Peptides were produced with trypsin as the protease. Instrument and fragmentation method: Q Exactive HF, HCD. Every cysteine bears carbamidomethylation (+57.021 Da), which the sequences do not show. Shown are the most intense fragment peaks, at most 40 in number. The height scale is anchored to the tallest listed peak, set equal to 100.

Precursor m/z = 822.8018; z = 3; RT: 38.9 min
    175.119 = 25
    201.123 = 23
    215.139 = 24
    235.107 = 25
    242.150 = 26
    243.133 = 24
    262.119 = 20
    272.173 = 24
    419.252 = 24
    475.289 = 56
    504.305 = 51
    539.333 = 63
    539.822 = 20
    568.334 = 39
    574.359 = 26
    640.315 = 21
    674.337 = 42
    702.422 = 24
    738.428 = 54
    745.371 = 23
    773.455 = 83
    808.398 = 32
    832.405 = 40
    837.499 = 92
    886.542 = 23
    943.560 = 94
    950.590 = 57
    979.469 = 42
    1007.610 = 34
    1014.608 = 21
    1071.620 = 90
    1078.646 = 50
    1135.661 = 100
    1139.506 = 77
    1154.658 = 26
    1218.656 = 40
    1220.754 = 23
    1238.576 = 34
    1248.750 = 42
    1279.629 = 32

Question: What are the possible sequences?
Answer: RPVNTVAVLGAGLM(ox)GAGIAQVSLQK
How sure: 99%
Next best: none close

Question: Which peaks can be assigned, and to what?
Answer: int TV = 201.123; int LQ = 242.150; b8++ = 419.252; y4 = 475.289; b10++ = 504.305; b11++ = 539.822; b12++ = 568.334; y5 = 574.359; y6 = 702.422; b7 = 738.428; y7 = 773.455; b8 = 837.499; y8 = 886.542; y9 = 943.560; b9 = 950.590; b10 = 1007.610; y10 = 1014.608; y11 = 1071.620; b11 = 1078.646; b12 = 1135.661; y12-CH4SO = 1154.658; y12 = 1218.656; a13 = 1220.754; b13 = 1248.750

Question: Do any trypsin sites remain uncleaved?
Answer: None were missed.

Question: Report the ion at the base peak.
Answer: Identity of m/z 1135.661: b12 - the first 12 residues (RPVNTVAVLGAG), charge 1+.